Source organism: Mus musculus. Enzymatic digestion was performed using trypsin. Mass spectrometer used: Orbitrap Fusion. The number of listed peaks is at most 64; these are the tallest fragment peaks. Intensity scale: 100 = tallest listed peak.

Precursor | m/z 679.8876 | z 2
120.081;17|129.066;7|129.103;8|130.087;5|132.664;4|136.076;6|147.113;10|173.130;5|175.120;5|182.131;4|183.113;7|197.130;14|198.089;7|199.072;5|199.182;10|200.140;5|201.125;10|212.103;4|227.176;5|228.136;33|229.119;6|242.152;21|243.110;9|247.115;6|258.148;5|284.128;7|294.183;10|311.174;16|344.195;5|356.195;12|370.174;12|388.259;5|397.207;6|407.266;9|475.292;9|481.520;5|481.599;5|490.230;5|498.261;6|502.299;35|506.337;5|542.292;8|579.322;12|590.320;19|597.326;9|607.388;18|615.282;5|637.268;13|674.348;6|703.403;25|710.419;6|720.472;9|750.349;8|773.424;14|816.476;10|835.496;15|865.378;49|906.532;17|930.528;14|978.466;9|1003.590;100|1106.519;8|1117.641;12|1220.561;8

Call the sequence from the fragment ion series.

The precursor at m/z 679.8876, charge 2+, has a neutral mass of 1357.761 Da.

y series (read from the C-terminus; start 19.018, water plus a proton):
y1 147.113: +128.095 = K
y2 294.183: +147.070 = F
y3 407.266: +113.083 = L/I
y4 506.337: +99.071 = V
y5 607.388: +101.051 = T
y6 720.472: +113.084 = L/I
y7 835.496: +115.024 = D
y8 906.532: +71.036 = A
y9 1003.590: +97.058 = P
y10 1117.641: +114.051 = N
Beyond the last y ion, up to the whole peptide (MH+): 241.13 = a gap, perhaps L/I + Q

Take a proton (1.007) as the start and read the b series from the N-terminus:
b? 129.066: +128.059 = a gap, perhaps Q, or A + G
b? 242.152: +113.086 = L/I
b? 356.195: +114.043 = N

That gives [128.059 Da]LNPADLTVLFK; these steps do not settle the rest. Leu and Ile weigh the same, so both are written L.

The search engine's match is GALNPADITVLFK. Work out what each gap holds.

The gap of 128.059 is GA, calculated 128.059.
Its calculated mass is 1357.761 Da, and the precursor gives 1357.761.

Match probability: 99%
Fragment matches: 147.113 y1; 294.183 y2; 407.266 y3; 506.337 y4; 607.388 y5; 720.472 y6; 835.496 y7; 906.532 y8; 1003.590 y9; 502.299 y9++; 1117.641 y10; 129.066 b2; 242.152 b3; 356.195 b4; 129.103 y1-H2O; 130.087 y1-NH3; 284.128 internal PAD; 498.261 internal PADIT; 597.326 internal PADITV; 120.081 imm. F